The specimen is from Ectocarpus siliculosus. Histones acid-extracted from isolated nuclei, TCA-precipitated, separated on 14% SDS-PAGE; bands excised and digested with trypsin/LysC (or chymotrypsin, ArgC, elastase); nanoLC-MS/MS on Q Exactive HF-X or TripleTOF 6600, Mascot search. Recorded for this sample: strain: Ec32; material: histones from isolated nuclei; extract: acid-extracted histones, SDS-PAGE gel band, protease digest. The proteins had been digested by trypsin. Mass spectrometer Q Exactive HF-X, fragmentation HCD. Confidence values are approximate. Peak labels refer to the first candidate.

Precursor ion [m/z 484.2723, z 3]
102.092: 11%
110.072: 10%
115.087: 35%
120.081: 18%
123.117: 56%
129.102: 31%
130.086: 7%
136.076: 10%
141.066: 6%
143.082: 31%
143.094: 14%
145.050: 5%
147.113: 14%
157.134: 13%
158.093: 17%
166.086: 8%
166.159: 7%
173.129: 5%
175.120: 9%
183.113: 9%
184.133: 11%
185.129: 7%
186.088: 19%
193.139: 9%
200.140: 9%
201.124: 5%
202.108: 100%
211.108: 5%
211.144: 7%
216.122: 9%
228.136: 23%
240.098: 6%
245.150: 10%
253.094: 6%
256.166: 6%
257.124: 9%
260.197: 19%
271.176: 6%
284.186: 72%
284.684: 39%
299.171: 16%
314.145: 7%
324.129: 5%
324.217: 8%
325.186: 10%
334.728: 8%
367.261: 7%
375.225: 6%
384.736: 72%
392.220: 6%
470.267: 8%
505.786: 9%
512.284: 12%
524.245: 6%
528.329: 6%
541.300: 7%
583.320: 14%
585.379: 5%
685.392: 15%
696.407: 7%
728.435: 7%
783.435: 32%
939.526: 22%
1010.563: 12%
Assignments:
y1+ 147.11
y2+ 260.20
y3+ 375.23
y5+ 583.32
y6+ 696.41
y7+ 783.44
y7++ 392.22
y9++ 470.27
y10+ 1010.56
y10++ 505.79
y11++ 541.30
b2+ 143.08
b3+ 256.17
b6+ 512.28
b11+ 939.53
y1-H2O+ 129.10
y1-NH3+ 130.09
a2+ 115.09
internal AGV 228.14
internal NAA 257.12
internal ALN 299.17
internal NAAG 314.15
internal AHD 324.13
H immonium 110.07
Peptide: AALNAAGVSLAHDLK
Certainty: secure
Mods: none | Explained intensity: 35% | Backbone bonds with an ion: 12 of 14 | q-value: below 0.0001 | Protein: Short-chain alcohol dehydrogenase-like protein (Esi_0018_0108, D7FNL5) | Protein positions: 165-179 | Taxon: Ectocarpus siliculosus | Neutral mass: 1449.795 Da | Order not shown by the fragments: G7-V8